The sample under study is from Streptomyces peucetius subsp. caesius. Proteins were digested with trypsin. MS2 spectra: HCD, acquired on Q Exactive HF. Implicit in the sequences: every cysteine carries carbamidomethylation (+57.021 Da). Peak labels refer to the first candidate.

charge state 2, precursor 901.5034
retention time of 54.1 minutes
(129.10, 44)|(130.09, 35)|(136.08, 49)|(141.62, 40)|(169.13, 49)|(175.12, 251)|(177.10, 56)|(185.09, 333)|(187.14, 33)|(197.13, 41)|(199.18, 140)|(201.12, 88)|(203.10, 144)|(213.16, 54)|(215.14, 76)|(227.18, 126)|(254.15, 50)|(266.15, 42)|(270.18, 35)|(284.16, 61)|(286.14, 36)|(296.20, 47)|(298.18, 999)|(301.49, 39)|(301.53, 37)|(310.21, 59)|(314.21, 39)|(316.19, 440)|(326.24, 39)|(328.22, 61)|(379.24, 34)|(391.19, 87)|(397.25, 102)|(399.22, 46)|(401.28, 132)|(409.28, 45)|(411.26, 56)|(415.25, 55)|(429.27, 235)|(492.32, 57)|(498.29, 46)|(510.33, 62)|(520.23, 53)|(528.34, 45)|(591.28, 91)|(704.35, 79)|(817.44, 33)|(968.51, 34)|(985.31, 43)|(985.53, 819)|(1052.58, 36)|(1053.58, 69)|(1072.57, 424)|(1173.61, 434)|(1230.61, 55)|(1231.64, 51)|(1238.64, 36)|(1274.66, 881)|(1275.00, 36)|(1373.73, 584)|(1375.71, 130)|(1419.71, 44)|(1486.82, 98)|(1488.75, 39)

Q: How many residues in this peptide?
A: The peptide is 17 residues long.

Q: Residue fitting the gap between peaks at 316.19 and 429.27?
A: The interval measures 113.08 and matches leucine or isoleucine (L/I), residue mass 113.08.

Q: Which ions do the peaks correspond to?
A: y1 (175.12); b2-H2O (185.09); int(TL-CO) (187.14); int(TL-H2O) (197.13); int(LI-CO) (199.18); int(VT) (201.12); b2 (203.10); int(IV) (213.16); int(TL) (215.14); int(LI) (227.18); int(TSP) (286.14); int(IVT-H2O) (296.20); b3-H2O (298.18); int(TLI-H2O) (310.21); int(IVT) (314.21); b3 (316.19); int(LIV) (326.24); int(TLI) (328.22); y3 (391.19); a4 (401.28); b4-H2O (411.26); int(IVTT) (415.25); b4 (429.27); b5-H2O (510.33); y4 (520.23); b5 (528.34); y5 (591.28); y6 (704.35); y7 (817.44); y9-NH3 (968.51); y9 (985.53); y10 (1072.57); y11 (1173.61); y12 (1274.66); y13 (1373.73); y14 (1486.82)

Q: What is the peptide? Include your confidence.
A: TTLIVTTSPALLAETDR
Match confidence: high, 99%
Not ruled out: nothing close

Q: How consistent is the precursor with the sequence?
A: The computed m/z is 901.4989; the error is therefore +5.0 ppm.